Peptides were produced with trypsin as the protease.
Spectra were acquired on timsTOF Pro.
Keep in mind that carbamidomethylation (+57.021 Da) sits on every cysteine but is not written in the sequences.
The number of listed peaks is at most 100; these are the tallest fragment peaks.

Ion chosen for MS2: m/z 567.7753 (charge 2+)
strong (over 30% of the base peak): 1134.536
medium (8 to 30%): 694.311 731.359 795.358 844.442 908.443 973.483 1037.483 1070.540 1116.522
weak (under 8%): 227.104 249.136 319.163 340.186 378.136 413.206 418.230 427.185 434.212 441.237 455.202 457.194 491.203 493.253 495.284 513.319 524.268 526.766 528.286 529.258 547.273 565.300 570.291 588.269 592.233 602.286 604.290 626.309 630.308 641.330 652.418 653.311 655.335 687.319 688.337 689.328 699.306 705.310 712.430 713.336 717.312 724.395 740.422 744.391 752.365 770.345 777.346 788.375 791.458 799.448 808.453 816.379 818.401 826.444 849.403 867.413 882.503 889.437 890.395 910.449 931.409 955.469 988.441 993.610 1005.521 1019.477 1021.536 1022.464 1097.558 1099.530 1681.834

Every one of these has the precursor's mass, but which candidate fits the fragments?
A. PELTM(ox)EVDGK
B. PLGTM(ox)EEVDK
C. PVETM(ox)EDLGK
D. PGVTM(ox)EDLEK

PELTM(ox)EVDGK (A). Matched ions (b and y): 15 for A, 2 for B, 3 for C and 2 for D.

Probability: 99%
Fragment ions: 319.163 y3+; 418.230 y4+; 547.273 y5+; 694.311 y6+; 795.358 y7+; 908.443 y8+; 1037.483 y9+; 227.104 b2+; 340.186 b3+; 441.237 b4+; 588.269 b5+; 717.312 b6+; 816.379 b7+; 931.409 b8+; 988.441 b9+; 529.258 y5-H2O+; 630.308 y6-CH4SO+; 731.359 y7-CH4SO+; 777.346 y7-H2O+; 844.442 y8-CH4SO+; 973.483 y9-CH4SO+; 1019.477 y9-H2O+; 653.311 b6-CH4SO+; 699.306 b6-H2O+; 867.413 b8-CH4SO+; 1134.536 parent+; 378.136 internal-TM(ox)E